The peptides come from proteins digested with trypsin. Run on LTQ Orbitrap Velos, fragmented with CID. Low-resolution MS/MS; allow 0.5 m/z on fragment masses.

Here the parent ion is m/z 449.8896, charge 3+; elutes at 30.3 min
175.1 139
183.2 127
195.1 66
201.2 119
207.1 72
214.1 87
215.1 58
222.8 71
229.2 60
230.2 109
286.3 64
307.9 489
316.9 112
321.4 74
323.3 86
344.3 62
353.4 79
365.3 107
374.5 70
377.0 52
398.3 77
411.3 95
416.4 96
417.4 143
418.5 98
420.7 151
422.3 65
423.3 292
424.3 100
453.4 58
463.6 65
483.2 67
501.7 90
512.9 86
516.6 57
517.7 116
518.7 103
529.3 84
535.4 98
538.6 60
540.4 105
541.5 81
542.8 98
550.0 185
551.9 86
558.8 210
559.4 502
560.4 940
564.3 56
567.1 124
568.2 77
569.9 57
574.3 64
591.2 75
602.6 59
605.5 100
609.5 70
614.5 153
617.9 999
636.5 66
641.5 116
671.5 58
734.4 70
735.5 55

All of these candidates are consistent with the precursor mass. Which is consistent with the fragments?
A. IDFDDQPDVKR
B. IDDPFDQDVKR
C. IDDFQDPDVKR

Option C.

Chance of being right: 99%
Assignments:
y1+: 175.1
y5+: 614.5
y5++: 307.9
y6++: 365.3
y9++: 560.4
y10++: 617.9
b2+: 229.2
b3+: 344.3
b6+: 734.4
b7++: 416.4
y2-NH3+: 286.3
a2+: 201.2